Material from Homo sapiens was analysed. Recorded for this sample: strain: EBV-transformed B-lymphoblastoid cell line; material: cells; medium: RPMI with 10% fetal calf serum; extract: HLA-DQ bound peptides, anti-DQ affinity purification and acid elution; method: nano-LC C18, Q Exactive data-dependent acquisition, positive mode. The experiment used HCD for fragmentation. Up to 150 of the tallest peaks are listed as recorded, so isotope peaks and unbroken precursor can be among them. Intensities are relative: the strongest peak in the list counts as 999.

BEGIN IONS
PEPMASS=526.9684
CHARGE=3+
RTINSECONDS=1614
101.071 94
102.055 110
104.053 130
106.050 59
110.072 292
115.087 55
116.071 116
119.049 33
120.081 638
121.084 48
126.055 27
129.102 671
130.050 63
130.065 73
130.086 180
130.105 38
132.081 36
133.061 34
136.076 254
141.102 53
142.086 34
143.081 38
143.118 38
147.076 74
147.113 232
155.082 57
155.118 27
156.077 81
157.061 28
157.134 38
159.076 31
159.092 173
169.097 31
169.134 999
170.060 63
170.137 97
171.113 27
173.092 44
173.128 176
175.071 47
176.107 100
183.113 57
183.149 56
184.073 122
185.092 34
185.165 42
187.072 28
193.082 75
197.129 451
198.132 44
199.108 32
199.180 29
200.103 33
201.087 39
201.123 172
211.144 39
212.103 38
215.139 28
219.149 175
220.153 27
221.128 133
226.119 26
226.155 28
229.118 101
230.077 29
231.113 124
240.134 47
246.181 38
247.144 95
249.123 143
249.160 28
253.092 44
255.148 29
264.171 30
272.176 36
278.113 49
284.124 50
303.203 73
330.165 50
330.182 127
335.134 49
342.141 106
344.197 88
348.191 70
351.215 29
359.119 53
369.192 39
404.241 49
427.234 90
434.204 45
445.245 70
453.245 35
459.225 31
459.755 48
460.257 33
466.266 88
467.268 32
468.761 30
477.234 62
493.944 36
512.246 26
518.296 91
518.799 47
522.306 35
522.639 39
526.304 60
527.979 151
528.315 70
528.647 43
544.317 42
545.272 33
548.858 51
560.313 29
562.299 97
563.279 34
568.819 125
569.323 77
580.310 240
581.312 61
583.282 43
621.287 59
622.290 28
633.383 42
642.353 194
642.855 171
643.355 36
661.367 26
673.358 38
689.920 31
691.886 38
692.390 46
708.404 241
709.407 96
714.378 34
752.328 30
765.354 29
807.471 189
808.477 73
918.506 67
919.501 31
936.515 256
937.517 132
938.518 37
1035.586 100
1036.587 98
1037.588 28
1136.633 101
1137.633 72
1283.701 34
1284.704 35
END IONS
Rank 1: VPVFTVEVKNYGVK (secure)
Mods: none
Formula: C75H119N17O20
Monoisotopic mass: 1577.8817 Da
Precursor error: +1.0 ppm
Explained intensity: 67%
Protein match: Interferon gamma receptor 1 (IFNGR1, P15260)
Location: 56-69
Measured neutral mass: 1577.883 Da
Labelled peaks: 147.113 (y1) | 246.181 (y2) | 303.203 (y3) | 466.266 (y4) | 580.310 (y5) | 708.404 (y6) | 807.471 (y7) | 404.241 (y7^2) | 936.515 (y8) | 468.761 (y8^2) | 1035.586 (y9) | 518.296 (y9^2) | 1136.633 (y10) | 568.819 (y10^2) | 1283.701 (y11) | 642.353 (y11^2) | 691.886 (y12^2) | 493.944 (y13^3) | 197.129 (b2) | 544.317 (b5) | 129.102 (y1-18) | 130.086 (y1-17) | 563.279 (y5-17) | 918.506 (y8-18) | 459.755 (y8-18^2) | 169.134 (a2) | 173.128 (int(TV-28)) | 183.113 (int(TV-18)) | 201.123 (int(TV)) | 219.149 (int(VF-28)) | 221.128 (int(FT-28)) | 229.118 (int(VE)) | 231.113 (int(FT-18)) | 247.144 (int(VF)) | 249.123 (int(FT)) | 278.113 (int(NY)) | 330.165 (int(TVE)) | 330.182 (int(VFT-18)) | 335.134 (int(NYG)) | 344.197 (int(PVF)) | 348.191 (int(VFT)) | 434.204 (int(NYGV)) | 445.245 (int(PVFT)) | 477.234 (int(FTVE)) | 673.358 (int(PVFTVE)) | 102.055 (immonium E) | 120.081 (immonium F) | 136.076 (immonium Y) | 121.084 (immonium F isotope) | 170.137 (a2 isotope) | 198.132 (b2 isotope) | 220.153 (int(VF-28) isotope) | 460.257 (y8-18^2 isotope) | 467.268 (y4 isotope) | 518.799 (y9^2 isotope) | 569.323 (y10^2 isotope) | 581.312 (y5 isotope) | 642.855 (y11^2 isotope) | 643.355 (y11^2 2nd isotope) | 692.390 (y12^2 isotope) | 709.407 (y6 isotope) | 808.477 (y7 isotope) | 937.517 (y8 isotope) | 938.518 (y8 2nd isotope) | 1036.587 (y9 isotope) | 1037.588 (y9 2nd isotope) | 1137.633 (y10 isotope) | 1284.704 (y11 isotope)